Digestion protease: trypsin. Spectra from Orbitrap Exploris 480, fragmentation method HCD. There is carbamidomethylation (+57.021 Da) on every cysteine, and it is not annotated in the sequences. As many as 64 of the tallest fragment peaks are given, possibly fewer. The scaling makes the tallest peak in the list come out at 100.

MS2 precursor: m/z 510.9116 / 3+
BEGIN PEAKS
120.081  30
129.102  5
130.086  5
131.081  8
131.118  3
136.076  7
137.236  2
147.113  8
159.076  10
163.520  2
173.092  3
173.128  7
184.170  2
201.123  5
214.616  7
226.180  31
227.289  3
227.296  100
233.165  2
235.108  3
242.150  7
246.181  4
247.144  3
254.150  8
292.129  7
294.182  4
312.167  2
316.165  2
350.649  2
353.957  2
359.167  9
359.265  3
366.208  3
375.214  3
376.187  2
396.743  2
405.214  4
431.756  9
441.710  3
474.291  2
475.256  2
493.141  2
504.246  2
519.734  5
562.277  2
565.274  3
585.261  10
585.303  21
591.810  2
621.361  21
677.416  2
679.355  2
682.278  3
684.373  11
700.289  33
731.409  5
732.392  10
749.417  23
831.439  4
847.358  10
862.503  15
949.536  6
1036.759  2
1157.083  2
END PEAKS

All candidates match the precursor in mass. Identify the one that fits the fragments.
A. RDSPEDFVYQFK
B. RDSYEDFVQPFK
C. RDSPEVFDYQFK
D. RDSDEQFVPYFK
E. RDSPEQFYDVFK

A, peptide RDSPEDFVYQFK. Matched b and y ion counts: 10 for A, 3 for B, 5 for C, 3 for D and 4 for E.

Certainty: almost certain
Fragment assignments:
m/z 120.081: immonium F
m/z 129.102: y1-H2O
m/z 130.086: y1-NH3
m/z 136.076: immonium Y
m/z 147.113: y1
m/z 294.182: y2
m/z 350.649: b6^2
m/z 359.167: b3
m/z 405.214: y3-NH3
m/z 585.261: b5
m/z 585.303: y4
m/z 682.278: b6-H2O
m/z 684.373: y5
m/z 700.289: b6
m/z 831.439: y6
m/z 847.358: b7